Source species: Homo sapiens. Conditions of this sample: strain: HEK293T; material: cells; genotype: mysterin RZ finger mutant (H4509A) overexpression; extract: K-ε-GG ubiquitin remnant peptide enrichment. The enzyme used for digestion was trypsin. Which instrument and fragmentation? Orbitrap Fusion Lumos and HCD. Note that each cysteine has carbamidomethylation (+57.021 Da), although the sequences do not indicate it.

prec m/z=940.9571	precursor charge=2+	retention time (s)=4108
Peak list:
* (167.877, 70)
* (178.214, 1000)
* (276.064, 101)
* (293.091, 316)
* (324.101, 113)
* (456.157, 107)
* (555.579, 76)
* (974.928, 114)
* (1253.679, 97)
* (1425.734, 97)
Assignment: LTK(gg)EEPLSQITAYCN (uncertain)
Observed mass: 1879.900 Da
Fragment assignments: 293.09 = y_2 +CN, 456.16 = y_3 +Y, 1253.68 = b_10, 1425.73 = b_12 +TA, 276.06 = y_2-NH3